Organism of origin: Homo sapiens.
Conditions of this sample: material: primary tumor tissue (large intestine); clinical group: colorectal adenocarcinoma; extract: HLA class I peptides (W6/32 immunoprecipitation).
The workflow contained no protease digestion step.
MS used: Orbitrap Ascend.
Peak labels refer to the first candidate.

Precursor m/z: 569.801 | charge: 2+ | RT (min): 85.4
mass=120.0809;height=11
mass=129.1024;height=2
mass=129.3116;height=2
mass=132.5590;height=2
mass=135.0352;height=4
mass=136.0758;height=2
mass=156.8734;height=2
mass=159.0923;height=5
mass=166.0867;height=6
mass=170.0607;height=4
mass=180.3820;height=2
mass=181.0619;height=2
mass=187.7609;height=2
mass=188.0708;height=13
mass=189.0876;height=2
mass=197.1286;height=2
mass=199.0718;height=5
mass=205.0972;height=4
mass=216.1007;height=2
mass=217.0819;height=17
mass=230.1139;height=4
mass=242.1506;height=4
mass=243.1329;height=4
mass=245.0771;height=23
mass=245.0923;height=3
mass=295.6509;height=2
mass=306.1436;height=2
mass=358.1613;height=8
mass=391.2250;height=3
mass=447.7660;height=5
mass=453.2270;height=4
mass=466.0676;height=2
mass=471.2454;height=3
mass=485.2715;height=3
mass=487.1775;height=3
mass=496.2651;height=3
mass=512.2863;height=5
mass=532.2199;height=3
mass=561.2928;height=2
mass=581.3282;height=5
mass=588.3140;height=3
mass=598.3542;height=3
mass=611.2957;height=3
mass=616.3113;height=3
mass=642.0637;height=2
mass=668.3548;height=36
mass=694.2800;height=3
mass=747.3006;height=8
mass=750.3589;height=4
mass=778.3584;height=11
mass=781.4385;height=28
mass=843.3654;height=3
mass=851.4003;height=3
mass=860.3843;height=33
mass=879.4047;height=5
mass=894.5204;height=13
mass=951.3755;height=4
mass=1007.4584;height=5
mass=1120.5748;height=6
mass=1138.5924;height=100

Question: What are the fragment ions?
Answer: 166.0867 -> y1 +F, 453.2270 -> y3 +MR, 581.3282 -> y4 +K, 668.3548 -> y5 +S, 781.4385 -> y6 +L, 391.2250 -> y6^2+, 894.5204 -> y7 +L, 447.7660 -> y7^2+, 512.2863 -> y8^2+ +E, 245.0771 -> b2 +DE, 358.1613 -> b3 +L, 471.2454 -> b4 +L, 217.0819 -> a2, 561.2928 -> p-NH3^2+, 1138.5924 -> p, 120.0809 -> immonium F

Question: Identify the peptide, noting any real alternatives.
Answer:
- DELLSKMRF [high, 99%]
Looks chimeric with: DEMRFVTQI, 2+, precursor 569.78. Ions: 532.2199 -> b4, 778.3584 -> b6, 879.4047 -> b7, 1007.4584 -> b8